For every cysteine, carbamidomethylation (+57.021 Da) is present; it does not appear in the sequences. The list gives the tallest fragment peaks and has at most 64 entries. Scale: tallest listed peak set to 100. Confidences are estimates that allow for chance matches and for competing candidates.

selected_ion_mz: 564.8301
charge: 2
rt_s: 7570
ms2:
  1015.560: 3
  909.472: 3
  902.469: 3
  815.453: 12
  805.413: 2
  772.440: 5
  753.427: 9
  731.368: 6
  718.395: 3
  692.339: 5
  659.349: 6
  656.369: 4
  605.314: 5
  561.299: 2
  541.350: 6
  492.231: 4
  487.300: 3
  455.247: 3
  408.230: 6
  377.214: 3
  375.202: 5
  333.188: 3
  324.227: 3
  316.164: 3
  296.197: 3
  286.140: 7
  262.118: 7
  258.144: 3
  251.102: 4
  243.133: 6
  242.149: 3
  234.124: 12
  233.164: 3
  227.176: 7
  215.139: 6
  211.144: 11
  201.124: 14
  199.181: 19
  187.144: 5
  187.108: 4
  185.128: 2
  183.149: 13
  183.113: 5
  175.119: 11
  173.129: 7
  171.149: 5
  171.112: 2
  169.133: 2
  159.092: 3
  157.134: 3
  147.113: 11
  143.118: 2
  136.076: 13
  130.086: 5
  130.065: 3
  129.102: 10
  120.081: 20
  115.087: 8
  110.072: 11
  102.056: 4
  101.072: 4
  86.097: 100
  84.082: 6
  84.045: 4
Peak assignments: 147.113 (y1+); 492.231 (y4+); 605.314 (y5+); 718.395 (y6+); 815.453 (y7+); 408.230 (y7++); 1015.560 (y9+); 201.124 (b2+); 129.102 (y1-H2O+); 130.086 (y1-NH3+); 258.144 (y2-H2O+); 183.113 (b2-H2O+); 296.197 (b3-H2O+); 173.129 (a2+); 324.227 (internal-LPL); 84.045 (immonium E-H2O); 84.082 (immonium K-NH3); 86.097 (immonium L/I); 102.056 (immonium E)
Ranked matches:
- ISLPLLSEEK	high
Modifications: none | Calculated monoisotopic mass: 1127.6438 Da | Mass error: +1.6 ppm | Matched intensity: 44% | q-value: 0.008 | Protein match: 3'-5' exonuclease domain-containing protein (CELE_Y57A10A.13, Q9NA69) | Residues: 700-709 | Order not fixed by the main ion series: S7-E9

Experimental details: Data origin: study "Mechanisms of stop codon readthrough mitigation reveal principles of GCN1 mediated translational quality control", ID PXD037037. Species in the dataset: Caenorhabditis elegans and Homo sapiens. Digested with trypsin. Run on Q Exactive HF, fragmented with HCD.